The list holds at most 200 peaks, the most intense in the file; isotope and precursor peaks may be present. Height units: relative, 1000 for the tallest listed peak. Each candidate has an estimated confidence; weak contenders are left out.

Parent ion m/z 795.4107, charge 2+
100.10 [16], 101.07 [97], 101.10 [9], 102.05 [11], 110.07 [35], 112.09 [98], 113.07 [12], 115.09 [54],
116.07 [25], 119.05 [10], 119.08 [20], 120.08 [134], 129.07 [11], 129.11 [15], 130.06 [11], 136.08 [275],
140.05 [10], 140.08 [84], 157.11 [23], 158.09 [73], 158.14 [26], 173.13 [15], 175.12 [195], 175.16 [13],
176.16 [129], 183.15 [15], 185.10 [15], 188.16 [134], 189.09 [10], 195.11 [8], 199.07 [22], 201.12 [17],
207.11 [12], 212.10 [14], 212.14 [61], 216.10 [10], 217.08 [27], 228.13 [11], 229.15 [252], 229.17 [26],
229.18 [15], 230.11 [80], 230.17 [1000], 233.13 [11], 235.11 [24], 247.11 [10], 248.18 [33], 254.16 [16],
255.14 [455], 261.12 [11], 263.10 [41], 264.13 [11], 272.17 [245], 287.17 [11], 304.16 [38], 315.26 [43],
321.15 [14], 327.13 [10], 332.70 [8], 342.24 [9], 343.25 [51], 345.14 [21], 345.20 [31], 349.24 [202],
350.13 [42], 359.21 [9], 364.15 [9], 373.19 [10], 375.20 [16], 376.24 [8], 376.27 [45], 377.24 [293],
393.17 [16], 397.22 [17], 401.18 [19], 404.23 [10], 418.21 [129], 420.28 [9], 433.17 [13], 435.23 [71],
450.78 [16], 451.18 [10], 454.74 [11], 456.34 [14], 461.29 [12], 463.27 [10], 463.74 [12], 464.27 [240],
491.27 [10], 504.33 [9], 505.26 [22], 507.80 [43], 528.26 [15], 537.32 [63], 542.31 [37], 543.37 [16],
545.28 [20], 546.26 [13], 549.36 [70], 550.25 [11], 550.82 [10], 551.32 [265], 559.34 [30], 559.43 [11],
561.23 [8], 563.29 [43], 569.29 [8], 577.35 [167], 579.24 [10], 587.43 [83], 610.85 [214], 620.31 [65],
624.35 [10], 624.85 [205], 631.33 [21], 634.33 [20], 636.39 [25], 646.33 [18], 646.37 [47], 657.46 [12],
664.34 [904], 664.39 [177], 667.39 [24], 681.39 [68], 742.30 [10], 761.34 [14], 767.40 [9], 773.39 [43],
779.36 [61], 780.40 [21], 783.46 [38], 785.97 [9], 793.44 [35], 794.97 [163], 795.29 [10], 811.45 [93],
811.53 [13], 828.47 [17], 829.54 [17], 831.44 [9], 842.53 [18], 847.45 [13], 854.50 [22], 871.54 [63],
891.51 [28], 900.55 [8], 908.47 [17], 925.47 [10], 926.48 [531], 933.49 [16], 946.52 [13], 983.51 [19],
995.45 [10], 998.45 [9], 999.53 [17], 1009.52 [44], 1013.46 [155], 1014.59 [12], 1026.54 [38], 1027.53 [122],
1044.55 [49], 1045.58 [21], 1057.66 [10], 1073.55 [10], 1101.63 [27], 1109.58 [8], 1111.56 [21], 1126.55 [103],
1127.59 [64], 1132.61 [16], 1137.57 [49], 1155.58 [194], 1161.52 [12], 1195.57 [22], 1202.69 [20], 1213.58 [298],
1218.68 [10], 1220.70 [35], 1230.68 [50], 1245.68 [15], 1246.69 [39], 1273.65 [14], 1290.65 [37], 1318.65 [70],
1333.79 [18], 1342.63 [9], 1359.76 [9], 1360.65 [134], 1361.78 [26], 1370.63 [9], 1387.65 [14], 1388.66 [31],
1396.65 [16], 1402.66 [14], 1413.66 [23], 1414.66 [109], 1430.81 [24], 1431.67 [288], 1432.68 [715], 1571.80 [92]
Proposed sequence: [+229.1629]-FSLSFDTQYPR, very high
Mods: a TMT 6/10/11-plex tag on the N-terminus | Molecular formula: C71[13C]4H109N16[15N]O21 | Mass error: -1.3 ppm | Explained intensity: 58% | Protein: Tropomodulin (NEMVEDRAFT_v1g102755, A7S397) | Location: 311-321 | Measured neutral mass: 1588.807 Da | Order not fixed by the main ion series: none
Marked peaks:
175.12 y1
272.17 y2
435.23 y3
563.29 y4
664.34 y5
779.36 y6
1013.46 y8
1126.55 y9
1213.58 y10
377.24 b1
464.27 b2
577.35 b3
664.39 b4
811.45 b5
926.48 b6
1027.53 b7
1155.58 b8
1318.65 b9
157.11 y1-H2O
158.09 y1-NH3
254.16 y2-H2O
255.14 y2-NH3
418.21 y3-NH3
545.28 y4-H2O
546.26 y4-NH3
646.33 y5-H2O
995.45 y8-H2O
1195.57 y10-H2O
559.34 b3-H2O
646.37 b4-H2O
793.44 b5-H2O
908.47 b6-H2O
1009.52 b7-H2O
1137.57 b8-H2O
349.24 a1
549.36 a3
636.39 a4
783.46 a5
999.53 a7
1127.59 a8
1290.65 a9
173.13 internal SL-CO
189.09 internal DT-CO
199.07 internal DT-H2O
201.12 internal SL
207.11 internal SF-CO
212.10 internal TQ-H2O
217.08 internal DT
230.11 internal TQ
233.13 internal YP-CO
235.11 internal SF
261.12 internal YP
263.10 internal FD
327.13 internal DTQ-H2O
345.14 internal DTQ
350.13 internal SFD
364.15 internal FDT
393.17 internal TQY
451.18 internal SFDT
101.07 Q immonium
112.09 R-NH3 immonium
120.08 F immonium
129.11 R immonium
136.08 Y immonium
230.17 cleaved tag

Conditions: The sample is from Nematostella vectensis. Digest: trypsin. Tandem mass spectra were obtained on Q Exactive.